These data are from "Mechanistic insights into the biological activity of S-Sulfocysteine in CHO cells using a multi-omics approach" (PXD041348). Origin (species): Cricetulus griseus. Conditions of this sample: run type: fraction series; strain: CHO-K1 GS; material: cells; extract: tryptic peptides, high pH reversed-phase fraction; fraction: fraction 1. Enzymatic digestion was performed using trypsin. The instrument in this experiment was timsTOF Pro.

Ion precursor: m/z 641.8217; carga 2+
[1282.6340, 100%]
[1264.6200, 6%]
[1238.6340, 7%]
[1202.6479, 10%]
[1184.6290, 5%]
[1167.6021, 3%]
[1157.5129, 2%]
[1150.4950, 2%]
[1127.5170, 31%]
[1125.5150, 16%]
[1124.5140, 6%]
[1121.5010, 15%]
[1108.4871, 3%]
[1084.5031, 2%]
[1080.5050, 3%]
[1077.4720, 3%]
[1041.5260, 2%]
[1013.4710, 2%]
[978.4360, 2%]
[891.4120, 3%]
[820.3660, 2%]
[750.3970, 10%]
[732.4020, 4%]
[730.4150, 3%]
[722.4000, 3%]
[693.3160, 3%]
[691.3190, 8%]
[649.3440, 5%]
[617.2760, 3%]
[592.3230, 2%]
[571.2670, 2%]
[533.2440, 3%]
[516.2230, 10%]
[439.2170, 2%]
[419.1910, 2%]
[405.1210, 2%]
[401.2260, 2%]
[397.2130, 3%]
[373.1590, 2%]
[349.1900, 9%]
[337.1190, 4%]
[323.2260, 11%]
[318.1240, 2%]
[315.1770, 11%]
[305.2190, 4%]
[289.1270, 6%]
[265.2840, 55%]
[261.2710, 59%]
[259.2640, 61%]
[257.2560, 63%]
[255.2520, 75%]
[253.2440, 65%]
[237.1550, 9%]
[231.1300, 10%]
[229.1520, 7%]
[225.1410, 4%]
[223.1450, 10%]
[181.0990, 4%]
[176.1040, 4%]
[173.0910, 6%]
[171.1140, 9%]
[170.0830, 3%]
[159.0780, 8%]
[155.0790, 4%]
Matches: {"[+304.2071]-SAEGTPTC[+57.0215]R": "90%"}
Modified residues: a TMTpro tag on the N-terminus and carbamidomethylation on C8
Monoisotopic mass: 1281.6308 Da
Precursor error: -1.5 ppm
Stretches of unproven order: P6-R9
Peak labels:
  318.1240 y2-NH3+
  516.2230 y4-NH3+
  533.2440 y4+
  592.3230 b3+
  617.2760 y5-NH3+
  649.3440 b4+
  691.3190 y6+
  722.4000 a5+
  750.3970 b5+
  820.3660 y7+
  891.4120 y8+
  1282.6340 p+